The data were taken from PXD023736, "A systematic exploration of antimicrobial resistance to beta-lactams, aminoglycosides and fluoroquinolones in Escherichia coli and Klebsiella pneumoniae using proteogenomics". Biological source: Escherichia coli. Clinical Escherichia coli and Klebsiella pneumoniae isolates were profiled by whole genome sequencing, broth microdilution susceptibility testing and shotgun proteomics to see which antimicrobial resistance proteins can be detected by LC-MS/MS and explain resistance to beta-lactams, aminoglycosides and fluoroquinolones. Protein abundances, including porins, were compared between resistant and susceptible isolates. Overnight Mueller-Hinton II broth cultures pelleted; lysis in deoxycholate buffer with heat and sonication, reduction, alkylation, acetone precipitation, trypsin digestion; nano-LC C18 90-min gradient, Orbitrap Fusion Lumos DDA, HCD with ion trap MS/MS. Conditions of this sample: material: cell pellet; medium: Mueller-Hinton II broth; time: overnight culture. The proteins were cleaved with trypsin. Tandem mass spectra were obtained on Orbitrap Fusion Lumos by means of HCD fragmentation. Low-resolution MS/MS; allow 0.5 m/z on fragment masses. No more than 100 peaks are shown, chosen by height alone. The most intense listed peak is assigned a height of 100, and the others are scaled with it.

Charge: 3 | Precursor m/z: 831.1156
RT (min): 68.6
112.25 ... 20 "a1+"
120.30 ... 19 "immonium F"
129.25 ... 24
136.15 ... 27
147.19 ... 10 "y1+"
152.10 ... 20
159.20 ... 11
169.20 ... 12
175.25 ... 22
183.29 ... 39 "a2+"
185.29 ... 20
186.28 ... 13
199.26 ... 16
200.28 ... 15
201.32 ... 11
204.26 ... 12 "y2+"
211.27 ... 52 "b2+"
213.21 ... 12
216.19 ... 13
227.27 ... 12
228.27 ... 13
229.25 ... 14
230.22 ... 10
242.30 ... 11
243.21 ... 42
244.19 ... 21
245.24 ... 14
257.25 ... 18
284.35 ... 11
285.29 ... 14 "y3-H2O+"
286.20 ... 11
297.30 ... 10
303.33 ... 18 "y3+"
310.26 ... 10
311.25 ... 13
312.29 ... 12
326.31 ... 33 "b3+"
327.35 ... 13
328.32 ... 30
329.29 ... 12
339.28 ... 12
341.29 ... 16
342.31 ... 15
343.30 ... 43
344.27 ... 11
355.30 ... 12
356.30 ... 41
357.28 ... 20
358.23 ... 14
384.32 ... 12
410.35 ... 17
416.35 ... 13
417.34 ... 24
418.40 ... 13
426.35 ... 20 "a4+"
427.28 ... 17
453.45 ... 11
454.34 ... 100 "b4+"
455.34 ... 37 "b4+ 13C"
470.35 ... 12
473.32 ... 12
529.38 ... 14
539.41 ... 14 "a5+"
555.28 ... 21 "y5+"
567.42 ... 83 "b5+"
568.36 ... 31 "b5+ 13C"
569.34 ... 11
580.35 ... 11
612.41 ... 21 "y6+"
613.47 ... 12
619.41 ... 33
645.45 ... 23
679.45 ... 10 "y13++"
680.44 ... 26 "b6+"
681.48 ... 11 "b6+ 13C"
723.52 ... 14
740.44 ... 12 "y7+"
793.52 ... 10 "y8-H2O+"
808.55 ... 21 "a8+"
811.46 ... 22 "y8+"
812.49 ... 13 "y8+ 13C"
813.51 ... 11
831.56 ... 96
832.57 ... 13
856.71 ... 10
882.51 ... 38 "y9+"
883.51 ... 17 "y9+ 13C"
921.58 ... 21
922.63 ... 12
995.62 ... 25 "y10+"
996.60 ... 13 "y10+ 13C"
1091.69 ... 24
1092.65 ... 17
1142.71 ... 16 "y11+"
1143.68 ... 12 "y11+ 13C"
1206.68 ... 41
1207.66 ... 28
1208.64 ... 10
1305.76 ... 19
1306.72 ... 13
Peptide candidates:
  (+26)-IADQLIVGGGIANTFIAAQGHDVGK (0.90)
Monoisotopic mass: 2490.3231 Da | Intensity explained: 39% | Bond coverage: 16 of 24 | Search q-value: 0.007 | Protein: Phosphoglycerate kinase (pgk, Q8XD03) | Protein positions: 207-231 | Species: Escherichia coli